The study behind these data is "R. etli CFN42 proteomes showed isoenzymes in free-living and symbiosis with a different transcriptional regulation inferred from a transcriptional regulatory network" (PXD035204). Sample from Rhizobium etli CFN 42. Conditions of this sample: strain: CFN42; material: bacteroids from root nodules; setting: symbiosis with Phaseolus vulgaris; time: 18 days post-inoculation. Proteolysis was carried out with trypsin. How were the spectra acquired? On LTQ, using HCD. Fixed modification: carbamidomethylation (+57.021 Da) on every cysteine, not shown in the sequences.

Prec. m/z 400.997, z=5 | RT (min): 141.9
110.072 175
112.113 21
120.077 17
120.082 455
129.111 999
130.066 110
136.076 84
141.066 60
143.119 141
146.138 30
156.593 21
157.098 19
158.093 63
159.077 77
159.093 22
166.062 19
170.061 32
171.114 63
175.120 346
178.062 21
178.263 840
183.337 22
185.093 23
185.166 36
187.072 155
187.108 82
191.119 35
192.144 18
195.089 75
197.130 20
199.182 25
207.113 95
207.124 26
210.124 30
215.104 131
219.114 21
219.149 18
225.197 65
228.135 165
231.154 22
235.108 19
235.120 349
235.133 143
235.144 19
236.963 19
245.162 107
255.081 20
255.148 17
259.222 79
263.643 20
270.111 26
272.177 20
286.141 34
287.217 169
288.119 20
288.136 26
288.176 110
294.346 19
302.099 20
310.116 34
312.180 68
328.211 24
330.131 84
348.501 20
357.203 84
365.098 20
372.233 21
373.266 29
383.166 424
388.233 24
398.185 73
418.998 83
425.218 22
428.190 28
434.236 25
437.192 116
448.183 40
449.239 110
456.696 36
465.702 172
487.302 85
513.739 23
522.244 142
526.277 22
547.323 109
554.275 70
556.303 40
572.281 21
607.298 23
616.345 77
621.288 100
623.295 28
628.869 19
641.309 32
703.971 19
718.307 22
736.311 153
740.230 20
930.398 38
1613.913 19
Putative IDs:
#1 PHYVGSFAVLGHDGDHHR (prob. 99%)
Modified residues: none | Elemental formula: C89H125N29O25 | Monoisotopic mass: 1999.9401 Da | Share of listed intensity explained: 33% | Bonds covered: 13 of 17 | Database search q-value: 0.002 | From protein: Monophenol monooxygenase protein (RHE_PD00076, Q8KIL0) | Location: 536-553 | Measured neutral mass: 1999.949 Da | Cleavage: one end was not made by the enzyme | Residues the ladder does not order: P1-H2, V4-G5, A8-V9, G14-D15
Ions assigned: 110.072 = immonium H, 120.082 = immonium F, 136.076 = immonium Y, 156.593 = y(2)++, 158.093 = y(1)-NH3+, 175.120 = y(1)+, 207.124 = a(2)+, 235.120 = b(2)+, 310.116 = int GHD, 312.180 = y(2)+, 348.501 = y(9)+++, 398.185 = b(3)+, 428.190 = y(7)-H2O++, 437.192 = y(7)++, 449.239 = y(3)+, 456.696 = y(8)-H2O++, 465.702 = y(8)++, 522.244 = y(9)++, 526.277 = a(5)+, 554.275 = b(5)+, 607.298 = y(11)++, 621.288 = y(5)+, 623.295 = b(6)-H2O+, 641.309 = b(6)+, 718.307 = y(6)-H2O+, 736.311 = y(6)+, 930.398 = y(8)+